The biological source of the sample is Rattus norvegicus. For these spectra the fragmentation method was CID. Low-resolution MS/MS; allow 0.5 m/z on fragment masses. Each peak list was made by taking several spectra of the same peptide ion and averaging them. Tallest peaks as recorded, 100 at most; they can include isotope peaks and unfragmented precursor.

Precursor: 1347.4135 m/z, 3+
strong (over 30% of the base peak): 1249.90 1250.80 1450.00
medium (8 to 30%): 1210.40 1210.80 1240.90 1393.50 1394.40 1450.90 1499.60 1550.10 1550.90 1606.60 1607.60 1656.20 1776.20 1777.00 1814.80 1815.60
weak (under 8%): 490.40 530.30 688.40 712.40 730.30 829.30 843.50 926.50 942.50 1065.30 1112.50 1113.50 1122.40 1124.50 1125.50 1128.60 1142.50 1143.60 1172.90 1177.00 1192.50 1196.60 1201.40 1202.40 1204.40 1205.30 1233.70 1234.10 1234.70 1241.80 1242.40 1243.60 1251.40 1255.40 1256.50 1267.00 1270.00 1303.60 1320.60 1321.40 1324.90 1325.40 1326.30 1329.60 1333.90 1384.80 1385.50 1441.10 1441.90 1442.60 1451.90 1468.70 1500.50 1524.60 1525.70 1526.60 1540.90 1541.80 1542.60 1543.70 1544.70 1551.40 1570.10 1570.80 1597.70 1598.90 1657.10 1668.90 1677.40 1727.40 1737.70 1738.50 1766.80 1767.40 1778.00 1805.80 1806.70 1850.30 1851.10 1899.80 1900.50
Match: IEVAPGYVITVLTWPGTNPLLHSILLNSHTDVVPVFK
ID confidence: 0.99
Elemental formula: C191H299N45O51
Explained intensity: 46%
Source protein: Aminoacylase-1A (Acy1a, Q6AYS7)
Order taken from the database: I1-E2, P5-Y7, T13-W14, N18-H22, S23-N27, S28-D31, P34-K37
Fragment ions: 1249.90 is y23^2, 1450.00 is y26^2, 1814.80 is y33^2, 1393.50 is y25^2, 1210.40 is y33^3, 1550.10 is y28^2, 1606.60 is y29^2, 1776.20 is b33^2, 1240.90 is y23-H2O^2, 1499.60 is y27^2, 1656.20 is y30^2, 1201.40 is y22^2, 1142.50 is b11, 490.40 is y4, 1143.60 is b11 iso1, 829.30 is b8, 1122.40 is y20^2, 688.40 is y6, 1128.60 is y10, 1172.90 is y21^2, 1850.30 is y34^2, 1668.90 is y15, 1899.80 is y35^2